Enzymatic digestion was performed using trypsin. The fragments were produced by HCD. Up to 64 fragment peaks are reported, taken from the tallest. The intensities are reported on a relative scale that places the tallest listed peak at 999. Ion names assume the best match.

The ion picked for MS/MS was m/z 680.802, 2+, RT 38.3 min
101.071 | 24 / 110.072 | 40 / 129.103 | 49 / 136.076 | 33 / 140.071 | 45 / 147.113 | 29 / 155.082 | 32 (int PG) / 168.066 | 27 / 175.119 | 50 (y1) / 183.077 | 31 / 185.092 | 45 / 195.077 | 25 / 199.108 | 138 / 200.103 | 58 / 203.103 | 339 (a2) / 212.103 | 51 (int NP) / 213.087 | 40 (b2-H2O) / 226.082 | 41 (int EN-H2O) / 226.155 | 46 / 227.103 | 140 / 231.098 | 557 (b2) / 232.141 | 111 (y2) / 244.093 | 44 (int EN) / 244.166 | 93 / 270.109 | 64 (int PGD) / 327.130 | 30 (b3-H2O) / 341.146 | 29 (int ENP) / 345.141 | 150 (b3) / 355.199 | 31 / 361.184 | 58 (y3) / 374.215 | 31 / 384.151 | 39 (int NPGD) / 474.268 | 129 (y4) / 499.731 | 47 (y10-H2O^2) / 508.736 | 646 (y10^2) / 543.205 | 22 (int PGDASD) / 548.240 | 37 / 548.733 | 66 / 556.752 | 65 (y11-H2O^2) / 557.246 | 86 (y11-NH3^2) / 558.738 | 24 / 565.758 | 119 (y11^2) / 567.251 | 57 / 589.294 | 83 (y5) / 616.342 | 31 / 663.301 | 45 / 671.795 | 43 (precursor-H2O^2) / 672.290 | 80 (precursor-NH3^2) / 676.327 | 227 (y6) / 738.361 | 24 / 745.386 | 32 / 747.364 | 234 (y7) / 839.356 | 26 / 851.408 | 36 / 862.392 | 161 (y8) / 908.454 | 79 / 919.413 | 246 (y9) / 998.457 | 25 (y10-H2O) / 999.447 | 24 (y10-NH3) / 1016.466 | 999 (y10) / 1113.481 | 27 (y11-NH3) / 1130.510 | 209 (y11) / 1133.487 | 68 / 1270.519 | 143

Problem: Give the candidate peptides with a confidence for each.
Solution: TENPGDASDLQ[+0.9840]GR
Confidence in the match: 99%
Alternative assignments: none in contention

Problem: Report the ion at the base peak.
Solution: m/z 1016.466 = y10; the last 10 residues (PGDASDLQGR), charge 1+.